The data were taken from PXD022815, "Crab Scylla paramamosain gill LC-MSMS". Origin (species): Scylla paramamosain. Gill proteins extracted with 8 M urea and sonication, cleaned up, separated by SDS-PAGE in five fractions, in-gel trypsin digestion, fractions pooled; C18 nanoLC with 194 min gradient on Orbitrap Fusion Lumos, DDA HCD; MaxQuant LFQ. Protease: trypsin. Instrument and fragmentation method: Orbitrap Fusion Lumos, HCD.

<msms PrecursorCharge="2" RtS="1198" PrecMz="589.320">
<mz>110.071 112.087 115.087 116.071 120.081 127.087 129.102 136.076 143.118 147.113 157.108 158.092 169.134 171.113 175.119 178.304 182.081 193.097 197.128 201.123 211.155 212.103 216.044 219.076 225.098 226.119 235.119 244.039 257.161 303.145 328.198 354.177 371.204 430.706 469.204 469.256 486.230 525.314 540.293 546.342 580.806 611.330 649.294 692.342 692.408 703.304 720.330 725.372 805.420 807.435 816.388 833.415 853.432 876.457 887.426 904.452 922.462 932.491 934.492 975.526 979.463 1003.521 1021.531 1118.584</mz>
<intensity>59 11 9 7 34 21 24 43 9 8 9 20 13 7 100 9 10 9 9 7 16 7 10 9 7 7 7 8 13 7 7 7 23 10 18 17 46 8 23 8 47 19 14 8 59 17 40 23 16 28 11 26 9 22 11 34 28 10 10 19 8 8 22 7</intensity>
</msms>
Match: RVDDYALAVR (prob. 0.99)
PTMs: none
Chemical formula: C51H84N16O16
Explained intensity: 61%
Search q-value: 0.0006
Protein: Cytochrome c oxidase subunit 5A, mitochondrial (O3P69_002780, A0AAW0UPW0)
Species: Scylla paramamosain
Peak labels: {"112.087": "imm. R-NH3", "136.076": "imm. Y", "143.118": "internal AV-CO", "157.108": "y1-H2O", "158.092": "y1-NH3", "171.113": "internal AV", "175.119": "y1", "257.161": "y2-NH3", "328.198": "y3-NH3", "354.177": "b3-NH3", "371.204": "b3", "469.204": "b4-NH3", "486.230": "b4", "580.806": "precursor-NH3(2+)", "649.294": "b5", "692.408": "y6", "703.304": "b6-NH3", "720.330": "b6", "805.420": "a7", "807.435": "y7", "816.388": "b7-NH3", "833.415": "b7", "876.457": "a8", "887.426": "b8-NH3", "904.452": "b8", "922.462": "y8", "975.526": "a9", "1003.521": "b9", "1021.531": "y9"}